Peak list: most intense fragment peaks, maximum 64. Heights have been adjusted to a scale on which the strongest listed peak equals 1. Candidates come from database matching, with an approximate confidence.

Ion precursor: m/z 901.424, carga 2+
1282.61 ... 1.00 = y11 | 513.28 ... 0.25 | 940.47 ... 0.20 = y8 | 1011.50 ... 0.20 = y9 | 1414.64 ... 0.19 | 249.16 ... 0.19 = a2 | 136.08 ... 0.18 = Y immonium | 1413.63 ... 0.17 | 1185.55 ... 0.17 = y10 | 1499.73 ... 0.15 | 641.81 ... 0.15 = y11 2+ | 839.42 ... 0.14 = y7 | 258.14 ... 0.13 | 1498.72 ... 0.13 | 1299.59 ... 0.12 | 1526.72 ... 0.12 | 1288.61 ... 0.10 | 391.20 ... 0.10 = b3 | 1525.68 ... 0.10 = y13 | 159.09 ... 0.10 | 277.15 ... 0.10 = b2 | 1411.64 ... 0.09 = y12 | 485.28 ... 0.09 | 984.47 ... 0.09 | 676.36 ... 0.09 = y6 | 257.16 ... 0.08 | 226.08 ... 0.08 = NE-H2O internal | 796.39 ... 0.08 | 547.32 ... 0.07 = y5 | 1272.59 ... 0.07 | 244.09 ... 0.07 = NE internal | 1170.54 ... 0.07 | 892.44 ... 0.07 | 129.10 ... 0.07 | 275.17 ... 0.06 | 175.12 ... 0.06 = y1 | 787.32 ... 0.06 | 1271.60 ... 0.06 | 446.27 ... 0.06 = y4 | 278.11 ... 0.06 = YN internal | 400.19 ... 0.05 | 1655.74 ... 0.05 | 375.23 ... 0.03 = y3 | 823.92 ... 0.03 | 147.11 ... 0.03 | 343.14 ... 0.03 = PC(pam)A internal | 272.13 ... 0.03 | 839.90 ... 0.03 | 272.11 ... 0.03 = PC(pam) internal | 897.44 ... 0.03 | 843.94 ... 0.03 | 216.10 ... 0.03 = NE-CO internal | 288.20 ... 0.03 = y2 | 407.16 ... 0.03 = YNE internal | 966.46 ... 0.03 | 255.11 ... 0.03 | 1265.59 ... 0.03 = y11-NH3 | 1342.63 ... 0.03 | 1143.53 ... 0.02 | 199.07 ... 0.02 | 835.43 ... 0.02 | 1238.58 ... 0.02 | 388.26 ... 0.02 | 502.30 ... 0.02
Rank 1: LYNEPC(pam)ATYETASLR (fairly high)
Modified residues: propionamide on C6 | Elemental formula: C78H120N20O27S | Backbone bonds with an ion: 13 of 14 | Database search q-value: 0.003 | Protein: Carnitine O-acetyltransferase (MEDL_67264, A0A8S3VE65) | Protein positions: 391-405 | Organism: Mytilus edulis | Residues the ladder does not order: L1-Y2

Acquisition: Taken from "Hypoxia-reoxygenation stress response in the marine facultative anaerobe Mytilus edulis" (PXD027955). The analysed material came from Mytilus edulis. Recorded for this sample: material: digestive gland mitochondria; extract: phosphoprotein enrichment; treatment: hypoxia-reoxygenation (10 min anoxia, 15 min reoxygenation). The digesting enzyme was trypsin. Instrument for these spectra: Q Exactive.